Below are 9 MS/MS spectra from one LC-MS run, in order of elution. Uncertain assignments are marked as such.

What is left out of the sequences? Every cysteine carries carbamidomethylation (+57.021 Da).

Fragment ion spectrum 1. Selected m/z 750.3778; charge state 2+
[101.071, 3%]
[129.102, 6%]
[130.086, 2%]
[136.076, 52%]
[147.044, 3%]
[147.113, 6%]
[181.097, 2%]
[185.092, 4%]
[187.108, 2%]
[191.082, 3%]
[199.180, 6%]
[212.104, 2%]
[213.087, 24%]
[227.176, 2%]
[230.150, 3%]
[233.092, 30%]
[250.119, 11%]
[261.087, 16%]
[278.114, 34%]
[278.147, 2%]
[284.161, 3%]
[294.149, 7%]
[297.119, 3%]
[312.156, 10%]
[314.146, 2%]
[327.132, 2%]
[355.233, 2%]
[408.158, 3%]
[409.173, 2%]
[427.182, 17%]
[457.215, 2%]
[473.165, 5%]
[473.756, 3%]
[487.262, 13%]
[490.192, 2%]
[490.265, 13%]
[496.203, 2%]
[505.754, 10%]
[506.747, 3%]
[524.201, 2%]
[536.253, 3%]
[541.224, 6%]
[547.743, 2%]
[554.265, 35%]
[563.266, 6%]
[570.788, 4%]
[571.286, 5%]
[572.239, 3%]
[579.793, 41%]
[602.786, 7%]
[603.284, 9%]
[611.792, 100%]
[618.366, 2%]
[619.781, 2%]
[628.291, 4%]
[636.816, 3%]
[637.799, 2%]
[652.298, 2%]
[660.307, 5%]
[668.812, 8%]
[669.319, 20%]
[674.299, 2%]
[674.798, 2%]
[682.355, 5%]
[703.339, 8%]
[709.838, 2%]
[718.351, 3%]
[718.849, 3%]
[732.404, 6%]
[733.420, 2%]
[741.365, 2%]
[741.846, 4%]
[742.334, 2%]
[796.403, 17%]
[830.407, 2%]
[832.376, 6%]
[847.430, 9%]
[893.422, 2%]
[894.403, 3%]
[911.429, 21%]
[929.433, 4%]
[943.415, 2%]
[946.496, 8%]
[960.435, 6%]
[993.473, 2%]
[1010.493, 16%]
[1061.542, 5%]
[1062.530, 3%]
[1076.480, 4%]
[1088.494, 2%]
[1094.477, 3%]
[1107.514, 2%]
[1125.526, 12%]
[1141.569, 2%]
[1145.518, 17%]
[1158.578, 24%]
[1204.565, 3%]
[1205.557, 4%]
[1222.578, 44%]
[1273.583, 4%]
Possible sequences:
* LLQGQQESEPQSR	90%
Peaks accounted for: 487.26 [y4], 703.34 [y6], 832.38 [y7], 960.44 [y8], 1088.49 [y9], 1145.52 [y10], 1273.58 [y11], 227.18 [b2], 355.23 [b3], 943.42 [y8-NH3], 628.29 [y11-H2O++], 199.18 [a2], 741.37 [prec-H2O++], 101.07 [immonium Q]
Likely interfering peptide: YNPDVDNKPYM(+15.99)K/2 at m/z 750.35, with 147.11 [y1], 278.11 [b2], 294.15 [y2], 490.19 [b4], 554.27 [y4], 682.36 [y5], 796.40 [y6], 911.43 [y7], 1010.49 [y8], 1125.53 [y9], 1222.58 [y10]

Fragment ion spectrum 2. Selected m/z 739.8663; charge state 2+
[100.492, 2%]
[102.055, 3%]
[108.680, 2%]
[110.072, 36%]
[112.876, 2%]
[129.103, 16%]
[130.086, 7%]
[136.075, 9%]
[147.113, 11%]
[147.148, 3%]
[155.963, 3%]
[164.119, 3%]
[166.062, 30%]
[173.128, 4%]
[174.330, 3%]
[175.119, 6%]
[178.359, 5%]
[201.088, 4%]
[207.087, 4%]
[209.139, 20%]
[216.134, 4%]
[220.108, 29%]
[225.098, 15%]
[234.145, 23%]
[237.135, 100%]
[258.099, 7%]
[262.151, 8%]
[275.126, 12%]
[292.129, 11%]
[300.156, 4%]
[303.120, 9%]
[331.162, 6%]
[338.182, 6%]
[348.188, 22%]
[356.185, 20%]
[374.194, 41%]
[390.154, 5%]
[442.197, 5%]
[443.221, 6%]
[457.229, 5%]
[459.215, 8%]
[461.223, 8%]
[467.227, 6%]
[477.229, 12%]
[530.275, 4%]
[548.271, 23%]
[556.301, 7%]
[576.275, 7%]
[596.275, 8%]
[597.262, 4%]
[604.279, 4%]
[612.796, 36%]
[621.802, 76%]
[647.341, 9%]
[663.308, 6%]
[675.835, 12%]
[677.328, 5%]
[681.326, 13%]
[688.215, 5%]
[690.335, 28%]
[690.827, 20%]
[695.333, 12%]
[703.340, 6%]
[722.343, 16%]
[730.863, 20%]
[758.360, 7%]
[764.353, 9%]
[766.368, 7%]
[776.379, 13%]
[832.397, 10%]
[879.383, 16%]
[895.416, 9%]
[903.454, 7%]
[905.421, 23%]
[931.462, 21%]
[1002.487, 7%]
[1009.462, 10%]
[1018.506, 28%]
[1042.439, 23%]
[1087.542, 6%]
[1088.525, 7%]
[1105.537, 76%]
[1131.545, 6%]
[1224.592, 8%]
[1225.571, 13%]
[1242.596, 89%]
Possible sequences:
* VHHSIEEVAENSK	99%
Peaks accounted for: 147.11 [y1], 234.15 [y2], 348.19 [y3], 477.23 [y4], 548.27 [y5], 647.34 [y6], 776.38 [y7], 905.42 [y8], 1018.51 [y9], 1105.54 [y10], 1242.60 [y11], 621.80 [y11++], 690.34 [y12++], 237.14 [b2], 374.19 [b3], 461.22 [b4], 832.40 [b7], 931.46 [b8], 1131.55 [b10], 129.10 [y1-H2O], 130.09 [y1-NH3], 216.13 [y2-H2O], 331.16 [y3-NH3], 459.22 [y4-H2O], 1224.59 [y11-H2O], 1225.57 [y11-NH3], 612.80 [y11-H2O++], 681.33 [y12-H2O++], 356.19 [b3-H2O], 556.30 [b5-H2O], 457.23 [b8-H2O++], 209.14 [a2], 730.86 [prec-H2O++], 201.09 [AE internal], 207.09 [HS-H2O internal], 225.10 [HS internal], 275.13 [HH internal], 300.16 [EVA internal], 338.18 [HSI internal], 467.23 [HSIE internal], 102.06 [immonium E], 110.07 [immonium H]
Likely interfering peptide: AGYM(+15.99)YDTSAQDSR/2 at m/z 740.80, with 175.12 [y1], 262.15 [y2], 292.13 [b3], 576.28 [y5], 663.31 [y6], 764.35 [y7], 879.38 [y8], 1042.44 [y9]

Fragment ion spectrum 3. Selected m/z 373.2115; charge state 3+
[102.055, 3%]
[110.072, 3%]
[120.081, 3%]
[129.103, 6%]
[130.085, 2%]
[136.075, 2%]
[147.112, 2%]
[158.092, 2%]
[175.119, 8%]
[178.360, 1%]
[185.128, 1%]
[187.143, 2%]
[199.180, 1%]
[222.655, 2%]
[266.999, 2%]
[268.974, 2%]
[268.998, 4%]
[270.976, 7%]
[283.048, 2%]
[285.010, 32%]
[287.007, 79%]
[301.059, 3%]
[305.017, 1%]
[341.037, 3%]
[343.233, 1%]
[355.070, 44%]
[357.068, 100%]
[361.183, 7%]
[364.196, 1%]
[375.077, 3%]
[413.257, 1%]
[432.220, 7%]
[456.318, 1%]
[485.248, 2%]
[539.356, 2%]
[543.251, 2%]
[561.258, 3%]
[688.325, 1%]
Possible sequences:
* KLTLTEAGER	90%
Peaks accounted for: 175.12 [y1], 361.18 [y3], 432.22 [y4], 561.26 [y5], 343.23 [b3], 456.32 [b4], 158.09 [y1-NH3], 543.25 [y5-H2O], 539.36 [b5-H2O], 102.06 [immonium E]

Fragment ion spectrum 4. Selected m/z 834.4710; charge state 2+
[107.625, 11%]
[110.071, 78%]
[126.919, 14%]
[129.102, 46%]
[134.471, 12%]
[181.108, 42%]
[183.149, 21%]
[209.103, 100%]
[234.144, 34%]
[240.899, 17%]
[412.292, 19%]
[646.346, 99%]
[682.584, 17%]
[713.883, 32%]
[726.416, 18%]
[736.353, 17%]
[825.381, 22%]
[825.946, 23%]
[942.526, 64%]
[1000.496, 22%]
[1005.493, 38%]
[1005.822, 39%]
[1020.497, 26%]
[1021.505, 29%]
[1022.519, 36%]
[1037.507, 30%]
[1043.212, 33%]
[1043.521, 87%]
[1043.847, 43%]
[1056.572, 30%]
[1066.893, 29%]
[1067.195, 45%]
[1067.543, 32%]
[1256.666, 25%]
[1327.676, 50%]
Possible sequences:
* KLVAAENPAKPLSDSK	90%
Peaks accounted for: 234.14 [y2], 646.35 [y6], 942.53 [y9], 1056.57 [y10], 1256.67 [y12], 1327.68 [y13], 713.88 [y14++], 412.29 [b4], 726.42 [b7], 129.10 [y1-H2O]

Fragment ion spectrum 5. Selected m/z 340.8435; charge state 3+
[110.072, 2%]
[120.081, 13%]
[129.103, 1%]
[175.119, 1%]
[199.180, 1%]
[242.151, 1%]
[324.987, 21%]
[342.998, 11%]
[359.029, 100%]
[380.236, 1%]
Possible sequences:
* FLAEEHFK	60%
Peaks accounted for: 129.10 [y1-H2O], 110.07 [immonium H], 120.08 [immonium F]

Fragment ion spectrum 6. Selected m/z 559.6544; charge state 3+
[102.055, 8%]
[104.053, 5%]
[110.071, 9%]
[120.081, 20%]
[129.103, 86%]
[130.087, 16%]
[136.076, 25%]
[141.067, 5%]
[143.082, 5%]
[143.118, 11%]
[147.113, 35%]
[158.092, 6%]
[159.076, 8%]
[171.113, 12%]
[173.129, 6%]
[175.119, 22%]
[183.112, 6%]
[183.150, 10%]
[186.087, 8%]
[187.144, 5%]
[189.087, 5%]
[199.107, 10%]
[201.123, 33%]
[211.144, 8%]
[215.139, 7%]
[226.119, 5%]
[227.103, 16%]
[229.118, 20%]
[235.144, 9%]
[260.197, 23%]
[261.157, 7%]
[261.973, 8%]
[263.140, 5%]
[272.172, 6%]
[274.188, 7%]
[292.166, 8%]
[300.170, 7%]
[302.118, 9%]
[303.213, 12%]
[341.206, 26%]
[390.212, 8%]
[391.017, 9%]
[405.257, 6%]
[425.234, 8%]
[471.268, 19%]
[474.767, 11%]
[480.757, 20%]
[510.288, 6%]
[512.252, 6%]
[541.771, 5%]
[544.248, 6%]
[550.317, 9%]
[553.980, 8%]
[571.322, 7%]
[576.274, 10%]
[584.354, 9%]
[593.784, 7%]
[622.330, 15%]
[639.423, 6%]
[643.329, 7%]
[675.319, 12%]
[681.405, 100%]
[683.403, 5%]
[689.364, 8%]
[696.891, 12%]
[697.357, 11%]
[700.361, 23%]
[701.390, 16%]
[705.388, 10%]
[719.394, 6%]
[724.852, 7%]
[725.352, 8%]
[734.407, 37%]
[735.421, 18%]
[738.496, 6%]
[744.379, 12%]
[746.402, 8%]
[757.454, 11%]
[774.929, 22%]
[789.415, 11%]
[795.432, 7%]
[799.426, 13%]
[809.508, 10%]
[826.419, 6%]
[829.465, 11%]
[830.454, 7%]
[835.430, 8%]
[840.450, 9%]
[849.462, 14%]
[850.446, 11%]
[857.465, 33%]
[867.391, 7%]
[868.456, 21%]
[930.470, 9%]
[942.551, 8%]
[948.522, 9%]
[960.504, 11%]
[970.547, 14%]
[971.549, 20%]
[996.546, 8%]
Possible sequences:
* KGVSVSFYKPIAQPR	99%
Peaks accounted for: 175.12 [y1], 272.17 [y2], 471.27 [y4], 584.35 [y5], 681.41 [y6], 341.21 [y6++], 809.51 [y7], 405.26 [y7++], 696.89 [y12++], 774.93 [y14++], 705.39 [b7], 868.46 [b8], 996.55 [b9], 158.09 [y1-NH3], 850.45 [b8-H2O], 553.98 [prec-NH3+++], 120.08 [immonium F], 136.08 [immonium Y]
Likely interfering peptide: NQRPFTLIK/2 at m/z 558.83, with 147.11 [y1], 260.20 [y2], 643.33 [b5], 744.38 [b6], 857.47 [b7], 970.55 [b8]

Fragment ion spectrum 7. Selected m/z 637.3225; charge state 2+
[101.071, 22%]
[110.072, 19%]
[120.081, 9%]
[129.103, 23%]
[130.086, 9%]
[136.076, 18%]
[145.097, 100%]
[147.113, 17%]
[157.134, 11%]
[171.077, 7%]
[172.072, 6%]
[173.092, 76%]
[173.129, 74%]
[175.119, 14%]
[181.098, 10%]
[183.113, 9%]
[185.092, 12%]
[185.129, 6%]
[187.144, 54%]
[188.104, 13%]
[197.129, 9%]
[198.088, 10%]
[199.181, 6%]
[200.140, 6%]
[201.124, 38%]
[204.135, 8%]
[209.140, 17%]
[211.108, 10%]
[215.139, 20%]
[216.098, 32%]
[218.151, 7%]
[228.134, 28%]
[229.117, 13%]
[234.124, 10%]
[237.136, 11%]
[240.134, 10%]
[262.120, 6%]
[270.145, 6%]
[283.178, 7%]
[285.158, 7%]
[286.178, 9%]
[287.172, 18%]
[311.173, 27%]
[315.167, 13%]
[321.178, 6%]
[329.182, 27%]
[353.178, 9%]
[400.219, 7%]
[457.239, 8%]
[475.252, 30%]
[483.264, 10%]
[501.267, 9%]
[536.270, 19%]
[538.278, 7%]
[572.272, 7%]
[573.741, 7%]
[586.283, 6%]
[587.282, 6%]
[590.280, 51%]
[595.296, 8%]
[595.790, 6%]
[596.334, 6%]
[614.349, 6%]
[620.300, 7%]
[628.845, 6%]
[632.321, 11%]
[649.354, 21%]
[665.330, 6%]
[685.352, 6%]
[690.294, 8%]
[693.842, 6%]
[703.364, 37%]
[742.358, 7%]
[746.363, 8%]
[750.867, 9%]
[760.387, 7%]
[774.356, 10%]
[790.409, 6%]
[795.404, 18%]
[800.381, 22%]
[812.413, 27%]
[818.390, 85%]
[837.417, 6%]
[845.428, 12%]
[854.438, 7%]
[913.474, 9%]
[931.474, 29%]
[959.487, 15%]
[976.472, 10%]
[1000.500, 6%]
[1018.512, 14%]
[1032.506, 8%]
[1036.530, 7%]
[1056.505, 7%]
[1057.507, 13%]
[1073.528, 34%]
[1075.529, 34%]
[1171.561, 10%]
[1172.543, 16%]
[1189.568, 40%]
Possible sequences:
* TVNFYLSQSSK	99%
Peaks accounted for: 147.11 [y1], 321.18 [y3], 536.27 [y5], 649.35 [y6], 812.41 [y7], 959.49 [y8], 1073.53 [y9], 201.12 [b2], 315.17 [b3], 129.10 [y1-H2O], 130.09 [y1-NH3], 632.32 [y6-NH3], 1056.51 [y9-NH3], 183.11 [b2-H2O], 173.13 [a2], 287.17 [a3], 311.17 [LSQ-H2O internal], 329.18 [LSQ internal], 101.07 [immonium Q], 120.08 [immonium F], 136.08 [immonium Y]

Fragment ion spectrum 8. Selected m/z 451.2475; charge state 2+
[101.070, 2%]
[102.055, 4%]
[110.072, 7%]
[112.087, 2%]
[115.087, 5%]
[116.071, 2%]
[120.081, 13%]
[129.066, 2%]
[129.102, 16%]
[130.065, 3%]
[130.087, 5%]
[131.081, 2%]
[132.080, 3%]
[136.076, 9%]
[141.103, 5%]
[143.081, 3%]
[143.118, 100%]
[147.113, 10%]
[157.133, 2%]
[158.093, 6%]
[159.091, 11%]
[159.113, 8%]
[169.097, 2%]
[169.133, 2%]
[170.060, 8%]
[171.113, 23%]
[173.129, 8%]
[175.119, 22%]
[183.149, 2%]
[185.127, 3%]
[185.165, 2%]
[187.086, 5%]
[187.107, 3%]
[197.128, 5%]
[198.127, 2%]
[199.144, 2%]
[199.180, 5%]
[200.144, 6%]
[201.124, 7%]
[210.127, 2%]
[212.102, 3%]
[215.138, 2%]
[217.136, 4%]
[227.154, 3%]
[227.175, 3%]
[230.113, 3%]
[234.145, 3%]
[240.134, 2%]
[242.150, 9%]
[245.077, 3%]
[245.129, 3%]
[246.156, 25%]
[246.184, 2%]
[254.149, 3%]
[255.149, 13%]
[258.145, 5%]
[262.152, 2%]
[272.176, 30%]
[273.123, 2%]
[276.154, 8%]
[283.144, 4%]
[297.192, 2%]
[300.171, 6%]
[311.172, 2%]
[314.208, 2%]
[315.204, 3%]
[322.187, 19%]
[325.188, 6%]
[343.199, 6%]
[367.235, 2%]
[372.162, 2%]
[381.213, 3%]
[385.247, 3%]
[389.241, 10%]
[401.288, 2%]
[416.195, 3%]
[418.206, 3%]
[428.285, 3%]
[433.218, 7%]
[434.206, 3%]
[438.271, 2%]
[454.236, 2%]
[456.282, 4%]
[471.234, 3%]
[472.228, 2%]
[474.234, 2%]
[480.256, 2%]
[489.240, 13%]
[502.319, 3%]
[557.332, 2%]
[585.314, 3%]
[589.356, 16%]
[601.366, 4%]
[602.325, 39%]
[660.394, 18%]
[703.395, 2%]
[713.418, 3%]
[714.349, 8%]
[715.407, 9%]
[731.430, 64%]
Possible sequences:
* WILAGDAR	99%
Peaks accounted for: 175.12 [y1], 246.16 [y2], 418.21 [y4], 489.24 [y5], 245.13 [y5++], 602.33 [y6], 715.41 [y7], 300.17 [b2], 158.09 [y1-NH3], 471.23 [y5-H2O], 272.18 [a2], 242.15 [LAG internal], 112.09 [immonium R-NH3], 159.09 [immonium W]

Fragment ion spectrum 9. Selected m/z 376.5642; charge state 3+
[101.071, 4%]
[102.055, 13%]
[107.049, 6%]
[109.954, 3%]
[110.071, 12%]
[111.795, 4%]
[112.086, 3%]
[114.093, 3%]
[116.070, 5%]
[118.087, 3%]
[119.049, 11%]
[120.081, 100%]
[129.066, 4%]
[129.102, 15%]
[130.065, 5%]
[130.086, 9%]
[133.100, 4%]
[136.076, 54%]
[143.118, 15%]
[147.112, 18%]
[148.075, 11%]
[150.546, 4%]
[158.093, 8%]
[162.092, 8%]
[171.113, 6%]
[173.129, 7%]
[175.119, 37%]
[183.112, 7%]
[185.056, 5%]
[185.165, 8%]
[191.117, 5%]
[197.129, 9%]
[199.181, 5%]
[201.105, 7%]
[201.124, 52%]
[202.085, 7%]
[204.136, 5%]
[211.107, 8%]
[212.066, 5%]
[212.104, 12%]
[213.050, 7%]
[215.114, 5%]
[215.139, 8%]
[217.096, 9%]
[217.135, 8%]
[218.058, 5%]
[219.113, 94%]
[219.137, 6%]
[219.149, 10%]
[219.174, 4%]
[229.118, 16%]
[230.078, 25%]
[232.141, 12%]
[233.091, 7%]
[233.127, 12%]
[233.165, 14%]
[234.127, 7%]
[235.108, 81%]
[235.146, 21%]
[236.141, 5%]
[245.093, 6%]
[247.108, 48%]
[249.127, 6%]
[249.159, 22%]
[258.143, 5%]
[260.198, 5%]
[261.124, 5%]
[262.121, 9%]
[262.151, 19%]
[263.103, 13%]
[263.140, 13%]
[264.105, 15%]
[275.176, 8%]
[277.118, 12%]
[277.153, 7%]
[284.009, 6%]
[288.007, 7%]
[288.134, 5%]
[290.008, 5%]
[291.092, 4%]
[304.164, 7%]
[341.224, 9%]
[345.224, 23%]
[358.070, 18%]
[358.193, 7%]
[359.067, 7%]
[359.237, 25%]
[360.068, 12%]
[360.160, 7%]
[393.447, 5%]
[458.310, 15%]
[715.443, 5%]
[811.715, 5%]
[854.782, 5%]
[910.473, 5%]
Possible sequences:
* AVEIGSLLLGR	90%
Peaks accounted for: 175.12 [y1], 232.14 [y2], 345.22 [y3], 458.31 [y4], 715.44 [y7], 171.11 [b2], 158.09 [y1-NH3], 215.11 [y2-NH3], 143.12 [a2], 102.06 [immonium E], 112.09 [immonium R-NH3]

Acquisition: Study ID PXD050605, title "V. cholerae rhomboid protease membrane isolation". The material is from Vibrio cholerae O1 biovar El Tor str. N16961. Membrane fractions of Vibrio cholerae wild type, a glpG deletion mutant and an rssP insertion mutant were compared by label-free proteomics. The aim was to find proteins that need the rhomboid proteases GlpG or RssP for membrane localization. Cells lysed by French Press, membranes pelleted by ultracentrifugation, SDS-PAGE gel cut into 10 bands, in-gel trypsin digestion, nanoLC-MS/MS on Orbitrap Fusion Lumos, data-dependent acquisition. Conditions of this sample: strain: N16961; material: membrane fraction; fraction: gel band 10. The enzyme used for digestion was trypsin. Instrument used: Orbitrap Fusion Lumos.